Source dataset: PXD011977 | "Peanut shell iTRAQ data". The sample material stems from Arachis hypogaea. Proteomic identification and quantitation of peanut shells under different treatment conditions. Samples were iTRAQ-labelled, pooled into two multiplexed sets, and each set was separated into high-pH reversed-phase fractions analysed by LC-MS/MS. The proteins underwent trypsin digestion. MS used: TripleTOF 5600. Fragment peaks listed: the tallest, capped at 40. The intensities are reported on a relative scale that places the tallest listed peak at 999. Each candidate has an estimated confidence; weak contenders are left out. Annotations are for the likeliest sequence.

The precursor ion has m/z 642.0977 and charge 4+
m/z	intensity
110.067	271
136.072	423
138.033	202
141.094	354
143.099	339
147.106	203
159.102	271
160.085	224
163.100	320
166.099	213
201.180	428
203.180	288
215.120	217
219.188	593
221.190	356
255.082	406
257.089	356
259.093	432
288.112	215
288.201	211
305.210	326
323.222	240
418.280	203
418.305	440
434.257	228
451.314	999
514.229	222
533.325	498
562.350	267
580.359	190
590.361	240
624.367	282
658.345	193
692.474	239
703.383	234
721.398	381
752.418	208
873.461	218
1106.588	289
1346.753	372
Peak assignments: 451.314 is y1; 692.474 is y3; 1346.753 is y9; 873.461 is y13 2+; 533.325 is b2; 721.398 is b4; 562.350 is y2-NH3; 703.383 is b4-H2O; 305.210 is whole tag
Assignment: [iTRAQ8plex]-LDTSVNDGISTSEHILQK[iTRAQ8plex]
Reliability: probable
Mass error: -11.3 ppm; Backbone bonds with an ion: 6 of 17; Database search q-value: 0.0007; From protein: Calcium-transporting ATPase (Ahy_A07g033127, A0A445C8K9); Protein positions: 128-145; Order taken from the database: L1-D2, T3-S4, N6-I9, S10-I15, L16-Q17